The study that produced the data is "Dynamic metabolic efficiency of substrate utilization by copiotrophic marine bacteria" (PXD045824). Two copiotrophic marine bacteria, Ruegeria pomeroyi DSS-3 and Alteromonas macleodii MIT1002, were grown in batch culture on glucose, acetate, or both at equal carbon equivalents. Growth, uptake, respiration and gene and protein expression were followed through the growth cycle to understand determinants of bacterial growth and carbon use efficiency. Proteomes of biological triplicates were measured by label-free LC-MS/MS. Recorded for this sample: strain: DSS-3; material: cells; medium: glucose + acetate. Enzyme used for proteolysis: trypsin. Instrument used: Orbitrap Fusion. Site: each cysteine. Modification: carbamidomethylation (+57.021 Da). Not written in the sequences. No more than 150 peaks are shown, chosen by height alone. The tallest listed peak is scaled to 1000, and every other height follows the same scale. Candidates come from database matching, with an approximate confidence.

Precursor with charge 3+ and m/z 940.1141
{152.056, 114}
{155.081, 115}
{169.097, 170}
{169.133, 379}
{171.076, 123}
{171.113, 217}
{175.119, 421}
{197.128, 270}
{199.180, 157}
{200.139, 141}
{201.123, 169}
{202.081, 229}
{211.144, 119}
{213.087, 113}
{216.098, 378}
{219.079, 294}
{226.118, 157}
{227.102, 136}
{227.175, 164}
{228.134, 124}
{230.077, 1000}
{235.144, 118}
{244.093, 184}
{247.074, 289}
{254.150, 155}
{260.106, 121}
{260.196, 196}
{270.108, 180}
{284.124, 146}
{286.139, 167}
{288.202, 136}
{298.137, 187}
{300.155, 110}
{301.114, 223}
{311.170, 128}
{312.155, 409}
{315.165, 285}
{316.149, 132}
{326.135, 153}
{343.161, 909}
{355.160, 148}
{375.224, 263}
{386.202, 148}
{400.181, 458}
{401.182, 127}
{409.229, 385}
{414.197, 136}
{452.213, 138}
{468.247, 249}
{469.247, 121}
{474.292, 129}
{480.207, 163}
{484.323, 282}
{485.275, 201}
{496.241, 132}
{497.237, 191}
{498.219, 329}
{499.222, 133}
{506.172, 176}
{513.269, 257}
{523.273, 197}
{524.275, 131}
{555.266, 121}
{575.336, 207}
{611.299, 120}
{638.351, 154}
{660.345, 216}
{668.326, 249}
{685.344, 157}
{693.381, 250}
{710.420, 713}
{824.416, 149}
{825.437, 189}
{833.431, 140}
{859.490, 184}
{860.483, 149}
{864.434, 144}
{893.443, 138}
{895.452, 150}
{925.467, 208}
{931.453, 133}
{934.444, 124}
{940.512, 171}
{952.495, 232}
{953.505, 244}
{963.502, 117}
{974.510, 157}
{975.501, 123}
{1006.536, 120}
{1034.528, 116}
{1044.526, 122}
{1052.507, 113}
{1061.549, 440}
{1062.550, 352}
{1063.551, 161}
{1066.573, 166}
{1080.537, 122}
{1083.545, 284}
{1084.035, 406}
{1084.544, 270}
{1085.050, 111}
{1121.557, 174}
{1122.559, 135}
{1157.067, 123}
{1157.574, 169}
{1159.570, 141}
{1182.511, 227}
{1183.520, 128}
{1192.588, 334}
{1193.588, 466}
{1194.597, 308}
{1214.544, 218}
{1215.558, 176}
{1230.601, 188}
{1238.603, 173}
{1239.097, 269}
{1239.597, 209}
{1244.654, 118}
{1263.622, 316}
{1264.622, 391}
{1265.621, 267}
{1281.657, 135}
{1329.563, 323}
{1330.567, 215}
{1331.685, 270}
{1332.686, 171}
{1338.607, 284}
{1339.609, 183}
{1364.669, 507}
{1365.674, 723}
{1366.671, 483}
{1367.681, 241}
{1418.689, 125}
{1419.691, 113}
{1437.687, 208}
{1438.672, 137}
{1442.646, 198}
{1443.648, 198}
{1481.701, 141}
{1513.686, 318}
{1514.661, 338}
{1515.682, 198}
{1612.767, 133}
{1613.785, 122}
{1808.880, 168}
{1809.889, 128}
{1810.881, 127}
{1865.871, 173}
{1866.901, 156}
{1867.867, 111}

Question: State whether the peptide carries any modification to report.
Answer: No reportable modification.

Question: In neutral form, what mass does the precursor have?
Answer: 2817.320 Da = 3 × (m/z − 1.00728).

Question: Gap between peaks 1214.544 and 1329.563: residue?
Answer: A difference of 115.019 is observed; it matches aspartate (D), residue mass 115.027.

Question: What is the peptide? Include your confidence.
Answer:
* NDLPDGLDLGPVVAIDCETMGLNPHR | very likely, 90%

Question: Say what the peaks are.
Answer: 175.119 y1, 202.081 a2, 230.077 b2, 254.150 internal GPV, 270.108 internal PDG, 300.155 internal AID, 315.165 a3, 326.135 b3-17, 343.161 b3, 409.229 y3, 498.219 internal PDGLD, 499.222 internal PDGLD 13C, 523.273 y4, 524.275 y4 13C, 611.299 internal PDGLDL, 693.381 y6, 824.416 y7, 925.467 y8, 934.444 parent-17^3, 1214.544 y10, 1215.558 y10 13C, 1238.603 y23^2, 1239.097 y23^2 13C, 1239.597 y23^2 13C2, 1329.563 y11, 1330.567 y11 13C, 1442.646 y12, 1443.648 y12 13C, 1513.686 y13, 1612.767 y14, 1808.880 y16, 1809.889 y16 13C, 1810.881 y16 13C2
Probable second peptide in the scan: VADNITAMSDGNLTVDLK [z=2] - 171.113 b2, 260.196 y2, 286.139 b3, 375.224 y3, 400.181 b4, 474.292 y4, 513.269 b5, 575.336 y5, 859.490 y8, 974.510 y9, 1061.549 y10, 1192.588 y11, 1263.622 y12, 1364.669 y13